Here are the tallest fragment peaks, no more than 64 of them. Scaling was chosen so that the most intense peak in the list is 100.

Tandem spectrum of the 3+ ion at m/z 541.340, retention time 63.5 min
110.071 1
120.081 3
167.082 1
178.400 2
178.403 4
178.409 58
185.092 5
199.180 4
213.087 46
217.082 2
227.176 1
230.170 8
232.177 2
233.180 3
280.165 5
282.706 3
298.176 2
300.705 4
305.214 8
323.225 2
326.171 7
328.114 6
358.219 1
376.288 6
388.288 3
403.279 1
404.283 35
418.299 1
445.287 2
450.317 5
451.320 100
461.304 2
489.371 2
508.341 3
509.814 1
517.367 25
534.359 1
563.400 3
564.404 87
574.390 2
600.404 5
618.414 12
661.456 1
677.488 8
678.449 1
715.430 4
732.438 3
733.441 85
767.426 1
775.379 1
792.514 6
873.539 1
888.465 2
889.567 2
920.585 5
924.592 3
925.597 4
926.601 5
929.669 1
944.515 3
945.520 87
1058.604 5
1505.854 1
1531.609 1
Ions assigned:
y1: 451.320
y2: 564.404
y2^2: 282.706
y3: 677.488
y4: 792.514
y5: 889.567
y5^2: 445.287
b1: 404.283
b2: 517.367
b3: 618.414
b4: 733.441
b6: 945.520
b7: 1058.604
b3-H2O: 600.404
b4-H2O: 715.430
a1: 376.288
a2: 489.371
int. DP-CO: 185.092
int. IL-CO: 199.180
int. DP: 213.087
int. TD: 217.082
int. IL: 227.176
int. PDI: 326.171
int. DPD: 328.114
tag ion: 305.214
Leading candidate: (tmtpro)-VITDPDILK(tmtpro)
Est. probability: 99%
Modified residues: a TMTpro tag on the N-terminus and a TMTpro tag on K9 | Theoretical neutral mass: 1620.9948 Da | Matched intensity: 78% | Backbone bonds with an ion: 8 of 8 | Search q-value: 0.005 | Protein: Diacylglycerol kinase alpha (DGKA, P23743) | Position in protein: 635-643 | Species: Homo sapiens | Observed mass: 1620.998 Da | Stretches of unproven order: none

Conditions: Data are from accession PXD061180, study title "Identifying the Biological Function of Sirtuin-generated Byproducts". Sampled organism(s): Homo sapiens. The proteins had been digested by trypsin. MS2 spectra: HCD, acquired on Orbitrap Fusion Lumos.